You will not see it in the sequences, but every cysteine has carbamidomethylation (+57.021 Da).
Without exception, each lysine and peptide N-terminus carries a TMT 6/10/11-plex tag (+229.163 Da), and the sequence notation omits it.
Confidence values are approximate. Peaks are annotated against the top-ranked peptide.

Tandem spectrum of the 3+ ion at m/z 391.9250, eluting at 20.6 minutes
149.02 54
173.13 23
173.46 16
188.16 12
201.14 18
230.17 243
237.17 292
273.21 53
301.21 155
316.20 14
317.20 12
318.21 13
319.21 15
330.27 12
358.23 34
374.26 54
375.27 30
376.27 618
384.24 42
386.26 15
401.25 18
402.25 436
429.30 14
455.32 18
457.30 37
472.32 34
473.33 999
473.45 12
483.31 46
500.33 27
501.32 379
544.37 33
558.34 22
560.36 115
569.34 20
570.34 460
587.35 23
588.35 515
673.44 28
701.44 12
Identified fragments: 376.27 (y1); 473.33 (y2); 237.17 (y2^2); 673.44 (y4); 301.21 (b1); 402.25 (b2); 501.32 (b3); 588.35 (b4); 701.44 (b5); 455.32 (y2-H2O); 384.24 (b2-H2O); 483.31 (b3-H2O); 570.34 (b4-H2O); 273.21 (a1); 374.26 (a2); 560.36 (a4); 230.17 (tag ion)
Peptide: ATVSLPK (prob. 0.98)
Elemental formula: C48[13C]8H98N10[15N]2O14; Calculated monoisotopic mass: 1172.7535 Da; Precursor error: -0.2 ppm; Explained intensity: 90%; Bonds covered: 6 of 6; Residues whose order the peaks leave open: none

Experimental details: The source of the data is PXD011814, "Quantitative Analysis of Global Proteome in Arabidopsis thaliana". The origin of the sample is Arabidopsis thaliana. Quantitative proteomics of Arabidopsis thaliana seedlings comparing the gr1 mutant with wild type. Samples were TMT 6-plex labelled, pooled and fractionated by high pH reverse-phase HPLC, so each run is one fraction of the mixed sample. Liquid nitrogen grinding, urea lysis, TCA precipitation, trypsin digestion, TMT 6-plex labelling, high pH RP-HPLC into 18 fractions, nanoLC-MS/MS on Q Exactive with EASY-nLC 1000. The sample: material: seedling. The enzyme used for digestion was trypsin. Fragmentation by HCD; spectra measured on Q Exactive.